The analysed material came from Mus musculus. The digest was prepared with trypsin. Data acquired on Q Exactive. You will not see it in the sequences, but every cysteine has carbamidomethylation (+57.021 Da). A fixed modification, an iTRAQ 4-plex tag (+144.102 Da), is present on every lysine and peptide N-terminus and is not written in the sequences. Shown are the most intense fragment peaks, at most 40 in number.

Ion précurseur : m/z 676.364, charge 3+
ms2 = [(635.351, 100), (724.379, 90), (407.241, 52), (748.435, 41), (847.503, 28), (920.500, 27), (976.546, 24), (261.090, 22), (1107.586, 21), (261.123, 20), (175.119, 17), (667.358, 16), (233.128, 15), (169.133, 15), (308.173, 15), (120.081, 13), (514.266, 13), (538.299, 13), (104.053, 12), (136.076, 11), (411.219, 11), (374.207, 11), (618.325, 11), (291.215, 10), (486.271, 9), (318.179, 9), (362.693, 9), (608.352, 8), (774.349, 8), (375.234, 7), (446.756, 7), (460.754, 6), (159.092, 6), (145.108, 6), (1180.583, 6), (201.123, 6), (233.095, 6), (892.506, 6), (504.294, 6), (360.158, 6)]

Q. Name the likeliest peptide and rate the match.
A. YVPYGPVMEVLPYLSR (very high, 99%)

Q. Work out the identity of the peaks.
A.
  175.119 y1
  375.234 y3
  538.299 y4
  635.351 y5
  318.179 y5^2+
  748.435 y6
  847.503 y7
  976.546 y8
  1107.586 y9
  308.173 b1
  407.241 b2
  504.294 b3
  667.358 b4
  724.379 b5
  920.500 b7
  1180.583 b9
  618.325 y5-NH3
  892.506 a7
  201.123 internal LS
  233.095 internal ME-CO
  233.128 internal PY-CO
  261.090 internal ME
  261.123 internal PY
  360.158 internal VME
  374.207 internal LPY
  514.266 internal PYGPV
  104.053 M immonium
  136.076 Y immonium
  145.108 cleaved tag